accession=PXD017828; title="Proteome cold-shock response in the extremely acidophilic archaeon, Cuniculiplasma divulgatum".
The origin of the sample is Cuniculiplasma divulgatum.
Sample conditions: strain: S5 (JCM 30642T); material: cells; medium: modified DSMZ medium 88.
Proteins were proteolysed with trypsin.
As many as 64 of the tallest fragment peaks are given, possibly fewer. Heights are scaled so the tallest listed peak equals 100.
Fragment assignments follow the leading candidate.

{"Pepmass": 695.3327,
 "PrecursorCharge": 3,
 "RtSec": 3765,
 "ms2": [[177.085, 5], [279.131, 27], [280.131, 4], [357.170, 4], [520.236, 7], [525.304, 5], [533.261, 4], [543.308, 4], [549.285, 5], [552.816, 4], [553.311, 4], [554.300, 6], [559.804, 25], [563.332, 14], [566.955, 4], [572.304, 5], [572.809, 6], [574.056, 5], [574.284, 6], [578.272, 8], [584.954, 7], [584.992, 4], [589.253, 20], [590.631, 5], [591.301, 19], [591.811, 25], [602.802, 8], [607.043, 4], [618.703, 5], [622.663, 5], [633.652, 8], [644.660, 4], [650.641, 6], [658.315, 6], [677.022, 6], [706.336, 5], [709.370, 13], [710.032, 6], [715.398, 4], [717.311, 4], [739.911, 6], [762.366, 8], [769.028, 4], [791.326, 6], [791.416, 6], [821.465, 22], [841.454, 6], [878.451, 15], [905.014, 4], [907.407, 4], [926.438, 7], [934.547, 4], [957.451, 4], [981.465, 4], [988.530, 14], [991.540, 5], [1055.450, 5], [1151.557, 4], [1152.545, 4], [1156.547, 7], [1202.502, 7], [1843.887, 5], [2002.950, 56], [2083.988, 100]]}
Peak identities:
  549.285 y(5)
  762.366 y(13)-NH3++
  791.416 y(7)
  878.451 y(8)
  991.540 y(9)
  1151.557 y(10)
  2083.988 prec
Proposed sequence: QDKDGEFLC[Carbamidomethyl]ISEISDISK
Reliability: 90%
Lower-ranked matches: -
PTMs: carbamidomethylation on C9
Mass error: -0.8 ppm
Intensity explained: 23%
Bonds covered: 5 of 17
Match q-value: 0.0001
Precursor neutral mass: 2082.976 Da
Residues the ladder does not order: Q1-L8, E12-I13, S14-K18